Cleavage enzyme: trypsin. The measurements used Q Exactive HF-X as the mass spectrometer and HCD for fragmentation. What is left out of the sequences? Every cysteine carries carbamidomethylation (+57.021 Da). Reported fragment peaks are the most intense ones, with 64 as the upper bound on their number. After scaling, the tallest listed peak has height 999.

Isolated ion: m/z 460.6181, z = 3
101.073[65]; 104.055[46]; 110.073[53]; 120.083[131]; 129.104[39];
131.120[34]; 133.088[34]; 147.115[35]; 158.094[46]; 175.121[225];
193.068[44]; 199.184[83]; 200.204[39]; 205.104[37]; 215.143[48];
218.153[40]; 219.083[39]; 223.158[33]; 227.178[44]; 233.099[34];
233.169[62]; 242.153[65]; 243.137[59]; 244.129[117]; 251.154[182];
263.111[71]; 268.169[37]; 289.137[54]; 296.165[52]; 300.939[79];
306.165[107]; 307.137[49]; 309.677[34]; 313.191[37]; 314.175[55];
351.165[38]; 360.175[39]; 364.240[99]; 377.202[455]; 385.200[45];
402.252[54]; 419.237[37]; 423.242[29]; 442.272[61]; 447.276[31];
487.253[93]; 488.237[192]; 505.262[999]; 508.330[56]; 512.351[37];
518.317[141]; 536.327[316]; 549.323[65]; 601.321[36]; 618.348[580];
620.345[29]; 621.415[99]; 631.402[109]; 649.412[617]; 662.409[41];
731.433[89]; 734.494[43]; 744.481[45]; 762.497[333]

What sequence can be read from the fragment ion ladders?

At charge 3+, a precursor m/z of 460.6181 gives a neutral mass of 1378.832 Da.

y series | from C-terminus | start H2O + H+ (19.018):
y1 175.121: +156.103 = R
y2 306.165: +131.044 = M
y3 377.202: +71.037 = A
y4 505.262: +128.060 = Q
y5 618.348: +113.086 = L/I
y6 731.433: +113.085 = L/I
Last y -> MH+ (whole peptide): 648.41 = a gap of unknown composition

b ions: N-terminus first, starting mass one proton (1.007):
b2 251.154: +250.147 = a gap, perhaps H + L/I
b3 364.240: +113.086 = L/I
b5 536.327: +172.087 = a gap, perhaps A + T
b6 649.412: +113.085 = L/I
b7 762.497: +113.085 = L/I

Together the steps give <gap 250.147>L<gap 172.087>LLLQAMR, with each open stretch written as its mass. Any L could be I.

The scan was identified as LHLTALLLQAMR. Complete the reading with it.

LH weighs 250.143, for the gap of 250.147.
TA weighs 172.085, for the gap of 172.087.
Total: 1378.812 Da calculated, 1378.832 Da from the precursor.

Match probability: 99%
Interpreted peaks: 101.073 imm Q; 104.055 imm M; 110.073 imm H; 158.094 y1-NH3+; 175.121 y1+; 199.184 int(LL-CO); 215.143 int(LT); 223.158 a2+; 227.178 int(LL); 242.153 int(LQ); 251.154 b2+; 289.137 y2-NH3+; 306.165 y2+; 309.677 y5++; 313.191 int(LQA); 360.175 y3-NH3+; 364.240 b3+; 377.202 y3+; 423.242 int(HLTA); 447.276 b4-H2O+; 487.253 y4-H2O+; 488.237 y4-NH3+; 505.262 y4+; 508.330 a5+; 518.317 b5-H2O+; 536.327 b5+; 601.321 y5-NH3+; 618.348 y5+; 621.415 a6+; 631.402 b6-H2O+; 649.412 b6+; 731.433 y6+; 744.481 b7-H2O+; 762.497 b7+